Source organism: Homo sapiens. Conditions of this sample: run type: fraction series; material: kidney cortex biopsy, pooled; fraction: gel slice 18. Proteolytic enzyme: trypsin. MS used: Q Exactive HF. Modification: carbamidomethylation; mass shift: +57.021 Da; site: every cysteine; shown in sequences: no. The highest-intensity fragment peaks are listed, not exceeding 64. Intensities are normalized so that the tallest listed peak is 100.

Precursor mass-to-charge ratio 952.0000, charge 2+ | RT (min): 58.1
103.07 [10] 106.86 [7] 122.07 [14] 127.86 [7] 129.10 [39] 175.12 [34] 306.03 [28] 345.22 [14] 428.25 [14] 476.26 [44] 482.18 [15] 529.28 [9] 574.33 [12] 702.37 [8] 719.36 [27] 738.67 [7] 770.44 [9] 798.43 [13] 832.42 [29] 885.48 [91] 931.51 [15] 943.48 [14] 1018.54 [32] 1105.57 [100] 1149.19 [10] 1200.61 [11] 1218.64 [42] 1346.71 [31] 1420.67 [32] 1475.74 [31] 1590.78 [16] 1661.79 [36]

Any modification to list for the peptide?
None to report.

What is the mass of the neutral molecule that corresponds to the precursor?
1901.985 Da, calculated as (m/z − 1.00728) × 2.

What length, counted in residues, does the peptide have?
Length: 17 residues.

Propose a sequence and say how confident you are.
#1 KLADEQLSSVIQDMAVR (0.99)

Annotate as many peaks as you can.
175.12 y1
345.22 y3
428.25 b4
476.26 y4
719.36 y6
770.44 a7
798.43 b7
832.42 y7
885.48 b8
931.51 y8
943.48 precursor-NH3²⁺
1018.54 y9
1105.57 y10
1218.64 y11
1346.71 y12
1475.74 y13
1590.78 y14
1661.79 y15